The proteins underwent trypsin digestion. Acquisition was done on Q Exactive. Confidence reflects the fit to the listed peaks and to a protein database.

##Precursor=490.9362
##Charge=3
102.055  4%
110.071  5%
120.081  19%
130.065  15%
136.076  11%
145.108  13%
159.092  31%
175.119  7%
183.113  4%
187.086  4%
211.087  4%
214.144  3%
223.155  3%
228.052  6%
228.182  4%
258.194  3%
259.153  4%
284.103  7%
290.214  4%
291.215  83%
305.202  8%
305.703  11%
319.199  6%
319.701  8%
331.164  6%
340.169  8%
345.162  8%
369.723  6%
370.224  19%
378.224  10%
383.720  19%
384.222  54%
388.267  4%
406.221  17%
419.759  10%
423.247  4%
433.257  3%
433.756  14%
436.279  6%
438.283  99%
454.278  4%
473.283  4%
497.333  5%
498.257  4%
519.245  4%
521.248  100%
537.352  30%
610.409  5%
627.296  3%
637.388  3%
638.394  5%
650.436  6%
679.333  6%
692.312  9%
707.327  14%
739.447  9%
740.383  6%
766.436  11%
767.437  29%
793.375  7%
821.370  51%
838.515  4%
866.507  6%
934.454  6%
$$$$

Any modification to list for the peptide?
Yes. To report: an iTRAQ 4-plex tag on the N-terminus and an iTRAQ 4-plex tag on K10.

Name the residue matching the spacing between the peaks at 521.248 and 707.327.
Gap: 186.079 | Match: tryptophan (W) | Residue mass: 186.079

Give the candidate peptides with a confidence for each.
{"[iTRAQ4plex]-GGFDWNLVFK[iTRAQ4plex]": "99%"}

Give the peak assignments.
imm. F 120.081 | whole tag 145.108 | imm. W 159.092 | b2 259.153 | y1 291.215 | a3 378.224 | b3 406.221 | y2 438.283 | b4 521.248 | y3 537.352 | y4 650.436 | a5 679.333 | b5 707.327 | a6 793.375 | b6 821.370 | b7 934.454

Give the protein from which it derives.
Polypeptide N-acetylgalactosaminyltransferase 2 (Galnt2, Q6PB93), residues 271 to 280.

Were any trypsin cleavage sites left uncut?
Zero missed sites.

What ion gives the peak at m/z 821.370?
m/z 821.370 is assigned as b6, that is, the first 6 residues (GGFDWN), charge 1+.

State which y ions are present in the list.
y1, y2, y3 and y4.